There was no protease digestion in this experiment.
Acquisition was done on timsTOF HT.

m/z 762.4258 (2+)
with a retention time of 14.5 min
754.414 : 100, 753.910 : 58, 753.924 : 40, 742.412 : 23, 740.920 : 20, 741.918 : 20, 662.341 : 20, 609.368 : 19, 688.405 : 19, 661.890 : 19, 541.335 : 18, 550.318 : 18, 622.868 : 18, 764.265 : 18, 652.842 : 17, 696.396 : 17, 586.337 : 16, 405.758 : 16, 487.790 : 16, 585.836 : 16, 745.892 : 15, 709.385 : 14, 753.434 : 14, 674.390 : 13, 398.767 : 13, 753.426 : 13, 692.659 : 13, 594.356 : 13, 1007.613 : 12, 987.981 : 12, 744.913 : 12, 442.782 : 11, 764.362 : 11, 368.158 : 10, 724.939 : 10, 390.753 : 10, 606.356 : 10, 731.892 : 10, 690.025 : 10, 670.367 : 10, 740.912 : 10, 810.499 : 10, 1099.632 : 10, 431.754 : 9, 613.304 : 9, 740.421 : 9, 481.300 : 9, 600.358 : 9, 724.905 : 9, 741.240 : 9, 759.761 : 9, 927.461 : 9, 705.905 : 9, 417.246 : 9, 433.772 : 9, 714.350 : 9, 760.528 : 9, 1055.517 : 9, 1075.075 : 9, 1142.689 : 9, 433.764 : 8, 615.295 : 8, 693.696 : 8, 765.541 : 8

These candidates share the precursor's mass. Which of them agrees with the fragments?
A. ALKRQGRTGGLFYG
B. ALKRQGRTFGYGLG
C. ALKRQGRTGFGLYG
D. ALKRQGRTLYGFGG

Pick D, ALKRQGRTLYGFGG. Matched b and y ions by option: 8 for A, 8 for B, 8 for C and 11 for D.

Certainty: confident
Fragment assignments: 613.30 y(6) | 714.35 y(7) +T | 927.46 y(9) +GR | 1055.52 y(10) +Q | 670.37 y(12) 2+ +KR | 810.50 b(7) | 405.76 b(7) 2+ | 594.36 b(10) 2+ +TLY | 622.87 b(11) 2+ +G | 696.40 b(12) 2+ +F | 724.91 b(13) 2+ +G | 1007.61 b(9)-NH3 | 585.84 b(10)-NH3 2+ | 753.43 precursor-H2O 2+ | 753.91 precursor-NH3 2+ | 368.16 int. YGF | 586.34 b(10)-NH3 2+ isotope | 754.41 precursor-NH3 2+ isotope